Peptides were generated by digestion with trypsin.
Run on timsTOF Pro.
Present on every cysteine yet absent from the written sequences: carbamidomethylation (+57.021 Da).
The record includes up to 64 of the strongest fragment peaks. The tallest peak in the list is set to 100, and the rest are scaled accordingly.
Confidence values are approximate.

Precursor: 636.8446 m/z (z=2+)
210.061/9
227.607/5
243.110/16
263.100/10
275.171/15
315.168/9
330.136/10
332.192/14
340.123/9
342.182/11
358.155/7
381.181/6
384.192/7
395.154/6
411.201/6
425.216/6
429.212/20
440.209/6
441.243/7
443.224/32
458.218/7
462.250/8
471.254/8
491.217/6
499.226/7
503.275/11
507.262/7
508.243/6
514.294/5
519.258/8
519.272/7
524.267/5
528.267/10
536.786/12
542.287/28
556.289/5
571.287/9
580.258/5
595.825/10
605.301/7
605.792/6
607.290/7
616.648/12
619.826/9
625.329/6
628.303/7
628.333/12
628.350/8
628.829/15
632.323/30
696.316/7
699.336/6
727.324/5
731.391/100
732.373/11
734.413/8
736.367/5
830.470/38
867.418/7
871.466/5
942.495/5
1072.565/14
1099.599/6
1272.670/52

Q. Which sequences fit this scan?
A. LSNQVVEEVQK (confident)

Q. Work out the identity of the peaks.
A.
275.171,y2
503.275,y4
632.323,y5
731.391,y6
830.470,y7
1072.565,y9
536.786,y9^2
315.168,b3
443.224,b4
542.287,b5
471.254,y8-NH3^2
528.267,y9-NH3^2
571.287,y10-H2O^2
425.216,b4-H2O
514.294,a5
628.333,p-NH3^2
1272.670,p
243.110,internal NQ
441.243,internal NQVV

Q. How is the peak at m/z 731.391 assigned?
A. At m/z 731.391: y6, corresponding to the last 6 residues (VEEVQK), charge 1+.

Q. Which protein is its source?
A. Chromosome partitioning protein (SAMN05444388_103185, A0A1M7DNX8), residues 192 to 202; the same sequence is also encoded elsewhere (other genes: 1).

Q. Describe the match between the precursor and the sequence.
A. By calculation the m/z is 636.8433, which means an error of +2.0 ppm.